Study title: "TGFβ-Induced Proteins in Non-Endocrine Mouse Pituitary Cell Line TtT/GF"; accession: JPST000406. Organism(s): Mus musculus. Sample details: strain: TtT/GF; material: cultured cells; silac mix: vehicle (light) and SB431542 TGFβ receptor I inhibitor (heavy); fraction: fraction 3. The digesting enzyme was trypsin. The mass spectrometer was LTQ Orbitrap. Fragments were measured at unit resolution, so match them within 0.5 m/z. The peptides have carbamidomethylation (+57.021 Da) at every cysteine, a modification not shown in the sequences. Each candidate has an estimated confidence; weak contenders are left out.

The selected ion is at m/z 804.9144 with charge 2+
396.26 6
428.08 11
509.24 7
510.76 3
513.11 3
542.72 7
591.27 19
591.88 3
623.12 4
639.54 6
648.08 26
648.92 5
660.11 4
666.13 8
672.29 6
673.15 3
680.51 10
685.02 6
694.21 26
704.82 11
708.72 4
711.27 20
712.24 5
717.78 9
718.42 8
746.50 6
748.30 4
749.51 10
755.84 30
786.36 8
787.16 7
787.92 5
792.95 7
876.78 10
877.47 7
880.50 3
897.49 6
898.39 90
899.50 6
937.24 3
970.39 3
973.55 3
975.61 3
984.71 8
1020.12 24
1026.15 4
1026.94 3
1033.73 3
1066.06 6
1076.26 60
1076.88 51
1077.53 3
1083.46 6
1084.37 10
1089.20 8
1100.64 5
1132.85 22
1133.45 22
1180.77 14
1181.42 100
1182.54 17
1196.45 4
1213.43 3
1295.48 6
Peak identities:
mz,ion
396.26,y3 +NTR[+6.0201]
509.24,y4 +I
672.29,y5 +Y
898.39,y7 +PE
1084.37,y8 +W
542.72,y8^2
1181.42,y9 +P
591.27,y9^2
1295.48,y10 +N
648.08,y10^2
704.82,y11^2 +L
428.08,b4
711.27,b6 +PW
937.24,b8 +PE
1213.43,b10 +YI
694.21,b6-NH3
1083.46,b9-NH3
1196.45,b10-NH3
673.15,y5 iso1
712.24,b6 iso1
899.50,y7 iso1
1182.54,y9 iso1
Leading candidate: AELNPWPEYINTR[+6.0201]
Probability: 0.99
Next best: none
Calculated monoisotopic mass: 1607.8039 Da
Error: +6.4 ppm
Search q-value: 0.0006
From protein: Threonine--tRNA ligase 1, cytoplasmic (Tars1, Q9D0R2)
Taxon: Mus musculus